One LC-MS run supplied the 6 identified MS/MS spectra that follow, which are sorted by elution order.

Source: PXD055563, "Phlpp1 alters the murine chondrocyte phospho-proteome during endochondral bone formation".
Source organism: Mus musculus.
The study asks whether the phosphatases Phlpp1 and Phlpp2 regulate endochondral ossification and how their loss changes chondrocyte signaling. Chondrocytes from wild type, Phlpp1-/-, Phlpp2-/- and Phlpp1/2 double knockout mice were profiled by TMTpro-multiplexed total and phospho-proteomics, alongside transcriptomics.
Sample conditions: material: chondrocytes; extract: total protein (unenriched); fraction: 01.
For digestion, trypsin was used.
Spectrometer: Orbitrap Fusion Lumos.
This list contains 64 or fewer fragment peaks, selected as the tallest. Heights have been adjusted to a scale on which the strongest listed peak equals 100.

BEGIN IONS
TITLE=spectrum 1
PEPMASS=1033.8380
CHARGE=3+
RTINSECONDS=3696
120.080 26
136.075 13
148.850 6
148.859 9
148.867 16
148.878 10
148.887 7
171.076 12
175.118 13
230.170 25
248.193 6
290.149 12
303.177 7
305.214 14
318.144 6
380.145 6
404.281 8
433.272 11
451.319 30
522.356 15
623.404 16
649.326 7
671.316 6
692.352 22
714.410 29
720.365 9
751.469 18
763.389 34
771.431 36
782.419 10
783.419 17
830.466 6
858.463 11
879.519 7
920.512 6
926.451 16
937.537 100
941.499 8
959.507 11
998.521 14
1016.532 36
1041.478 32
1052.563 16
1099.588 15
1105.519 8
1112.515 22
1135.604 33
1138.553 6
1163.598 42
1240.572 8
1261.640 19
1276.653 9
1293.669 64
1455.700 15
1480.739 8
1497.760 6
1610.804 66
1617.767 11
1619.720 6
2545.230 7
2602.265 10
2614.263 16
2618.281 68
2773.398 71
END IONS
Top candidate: [TMTpro]-QGSDAYDAQTYDVASSEQQQTAK[TMTpro]
Chance of being right: 0.99
Annotated peaks: 136.08 imm(Y) | 305.21 intact tag | 380.15 internal-TYD | 433.27 b_1 | 451.32 y_1 | 522.36 y_2 | 623.40 y_3 | 692.35 b_4 | 751.47 y_4 | 763.39 b_5 | 879.52 y_5 | 926.45 b_6 | 1041.48 b_7 | 1112.52 b_8 | 1240.57 b_9 | 1293.67 y_9-NH3 | 1619.72 b_12

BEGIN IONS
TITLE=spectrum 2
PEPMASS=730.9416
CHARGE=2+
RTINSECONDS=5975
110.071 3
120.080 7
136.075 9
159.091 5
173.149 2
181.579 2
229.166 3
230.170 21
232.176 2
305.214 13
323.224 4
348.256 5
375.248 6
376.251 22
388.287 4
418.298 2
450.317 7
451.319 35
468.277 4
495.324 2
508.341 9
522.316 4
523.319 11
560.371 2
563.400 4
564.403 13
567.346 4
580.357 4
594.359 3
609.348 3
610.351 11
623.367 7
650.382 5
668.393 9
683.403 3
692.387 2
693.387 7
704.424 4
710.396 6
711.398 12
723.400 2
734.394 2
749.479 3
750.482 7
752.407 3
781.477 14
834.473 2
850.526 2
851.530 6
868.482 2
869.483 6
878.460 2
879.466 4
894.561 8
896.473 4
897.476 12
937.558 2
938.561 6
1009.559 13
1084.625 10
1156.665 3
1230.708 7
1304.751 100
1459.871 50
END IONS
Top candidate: [TMTpro]-AFSTWLK[TMTpro]
Chance of being right: 0.99
Annotated peaks: 120.08 imm(F) | 159.09 imm(W) | 305.21 intact tag | 348.26 a_1 | 376.25 b_1 | 451.32 y_1 | 495.32 a_2 | 523.32 b_2 | 564.40 y_2 | 610.35 b_3 | 683.40 a_4 | 693.39 b_4-H2O | 711.40 b_4 | 750.48 y_3 | 851.53 y_4 | 869.48 a_5 | 879.47 b_5-H2O | 897.48 b_5 | 938.56 y_5

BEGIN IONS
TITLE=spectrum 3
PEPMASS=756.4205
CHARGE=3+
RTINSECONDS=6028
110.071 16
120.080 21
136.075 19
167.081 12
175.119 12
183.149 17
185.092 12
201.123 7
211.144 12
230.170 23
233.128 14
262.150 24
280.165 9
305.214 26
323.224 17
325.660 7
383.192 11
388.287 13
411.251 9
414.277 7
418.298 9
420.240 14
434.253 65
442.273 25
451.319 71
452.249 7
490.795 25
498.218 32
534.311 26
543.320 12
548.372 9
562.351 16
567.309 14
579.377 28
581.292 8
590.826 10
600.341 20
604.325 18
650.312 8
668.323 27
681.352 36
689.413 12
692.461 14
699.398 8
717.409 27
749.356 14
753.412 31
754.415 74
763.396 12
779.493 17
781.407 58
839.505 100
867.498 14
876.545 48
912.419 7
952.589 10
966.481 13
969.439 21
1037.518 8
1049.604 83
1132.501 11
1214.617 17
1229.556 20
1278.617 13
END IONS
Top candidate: [TMTpro]-M[Oxidation]ESLPLGDDLPSLQK[TMTpro]
Chance of being right: 0.99
Annotated peaks: 305.21 intact tag | 383.19 internal-PLGD | 451.32 y_1 | 452.25 b_1 | 498.22 internal-PLGDD | 562.35 y_2-NH3 | 579.38 y_2 | 581.29 b_2 | 604.33 b_3-CH4SO | 650.31 b_3-H2O | 668.32 b_3 | 692.46 y_3 | 717.41 b_4-CH4SO | 753.41 a_4 | 763.40 b_4-H2O | 779.49 y_4 | 781.41 b_4 | 876.55 y_5 | 1214.62 b_9-CH4SO | 1278.62 b_9

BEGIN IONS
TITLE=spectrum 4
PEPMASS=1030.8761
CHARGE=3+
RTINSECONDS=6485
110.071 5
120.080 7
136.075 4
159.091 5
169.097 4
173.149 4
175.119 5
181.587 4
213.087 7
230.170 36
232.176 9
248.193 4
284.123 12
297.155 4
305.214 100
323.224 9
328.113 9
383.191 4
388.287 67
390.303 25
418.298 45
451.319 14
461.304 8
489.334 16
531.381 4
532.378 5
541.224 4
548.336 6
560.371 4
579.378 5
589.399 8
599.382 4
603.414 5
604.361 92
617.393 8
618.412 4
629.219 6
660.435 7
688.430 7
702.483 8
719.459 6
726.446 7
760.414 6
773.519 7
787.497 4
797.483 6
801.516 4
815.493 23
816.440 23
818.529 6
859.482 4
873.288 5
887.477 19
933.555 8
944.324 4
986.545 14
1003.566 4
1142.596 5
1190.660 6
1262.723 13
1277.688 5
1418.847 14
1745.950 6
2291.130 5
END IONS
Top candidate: [TMTpro]-LLSTVDQESPAQEDAEYLAFQK[TMTpro]
Chance of being right: 0.99
Annotated peaks: 120.08 imm(F) | 136.08 imm(Y) | 305.21 intact tag | 390.30 a_1 | 418.30 b_1 | 451.32 y_1 | 531.38 b_2 | 579.38 y_2 | 618.41 b_3 | 719.46 b_4 | 726.45 y_3 | 797.48 y_4 | 818.53 b_5 | 933.56 b_6 | 1190.66 b_8 | 1277.69 b_9

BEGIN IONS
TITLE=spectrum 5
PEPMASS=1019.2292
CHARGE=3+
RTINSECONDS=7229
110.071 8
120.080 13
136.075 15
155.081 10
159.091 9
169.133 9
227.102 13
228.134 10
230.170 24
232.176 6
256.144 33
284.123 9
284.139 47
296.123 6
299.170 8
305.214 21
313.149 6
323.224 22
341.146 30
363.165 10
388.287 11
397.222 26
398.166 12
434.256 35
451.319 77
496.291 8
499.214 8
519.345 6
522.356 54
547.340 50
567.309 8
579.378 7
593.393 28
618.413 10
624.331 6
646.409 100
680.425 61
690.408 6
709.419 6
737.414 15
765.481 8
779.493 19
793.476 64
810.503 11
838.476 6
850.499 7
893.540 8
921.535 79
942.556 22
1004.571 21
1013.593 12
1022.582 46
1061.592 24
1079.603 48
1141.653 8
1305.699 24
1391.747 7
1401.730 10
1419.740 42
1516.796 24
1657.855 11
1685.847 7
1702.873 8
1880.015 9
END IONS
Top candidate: [TMTpro]-ELVFQTGPENPWLVQAYVSAAK[TMTpro]
Chance of being right: 0.99
Annotated peaks: 120.08 imm(F) | 136.08 imm(Y) | 155.08 internal-GP | 159.09 imm(W) | 227.10 internal-PE | 228.13 internal-VQ | 256.14 internal-PW-CO | 284.12 internal-GPE | 284.14 internal-PW | 299.17 internal-VQA | 305.21 intact tag | 341.15 internal-PEN | 363.17 internal-QAY | 397.22 internal-PWL | 398.17 internal-GPEN | 434.26 b_1 | 451.32 y_1 | 496.29 internal-PWLV | 519.35 a_2 | 522.36 y_2 | 547.34 b_2 | 593.39 y_3 | 618.41 a_3 | 646.41 b_3 | 680.43 y_4 | 765.48 a_4 | 779.49 y_5 | 793.48 b_4 | 893.54 a_5 | 921.54 b_5 | 942.56 y_6 | 1004.57 b_6-H2O | 1013.59 y_7 | 1022.58 b_6 | 1061.59 b_7-H2O | 1079.60 b_7 | 1141.65 y_8 | 1305.70 b_9 | 1391.75 a_10 | 1401.73 b_10-H2O | 1419.74 b_10 | 1516.80 b_11 | 1685.85 b_12-NH3 | 1702.87 b_12 | 1880.02 y_14

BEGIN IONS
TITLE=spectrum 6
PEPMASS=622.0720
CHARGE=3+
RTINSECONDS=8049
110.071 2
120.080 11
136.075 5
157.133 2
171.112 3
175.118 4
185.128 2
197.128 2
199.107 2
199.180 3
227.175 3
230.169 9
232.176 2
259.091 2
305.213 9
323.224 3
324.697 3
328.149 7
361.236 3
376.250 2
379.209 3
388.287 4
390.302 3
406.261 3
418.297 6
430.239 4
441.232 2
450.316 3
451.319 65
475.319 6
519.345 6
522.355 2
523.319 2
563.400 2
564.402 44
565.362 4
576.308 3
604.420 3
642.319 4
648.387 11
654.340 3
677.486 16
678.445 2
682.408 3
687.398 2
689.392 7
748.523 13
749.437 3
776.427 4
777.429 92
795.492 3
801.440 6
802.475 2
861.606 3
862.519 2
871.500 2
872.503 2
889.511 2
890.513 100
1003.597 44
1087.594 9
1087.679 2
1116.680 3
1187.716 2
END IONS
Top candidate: [TMTpro]-TIEELLLAILK[TMTpro]
Chance of being right: 0.99
Annotated peaks: 157.13 internal-LA-CO | 185.13 internal-LA | 199.18 internal-LL-CO | 227.18 internal-LL | 259.09 internal-EE | 305.21 intact tag | 406.26 b_1 | 451.32 y_1 | 519.35 b_2 | 564.40 y_2 | 648.39 b_3 | 677.49 y_3 | 748.52 y_4 | 749.44 a_4 | 777.43 b_4 | 861.61 y_5 | 862.52 a_5 | 872.50 b_5-H2O | 890.51 b_5 | 1003.60 b_6 | 1116.68 b_7 | 1187.72 b_8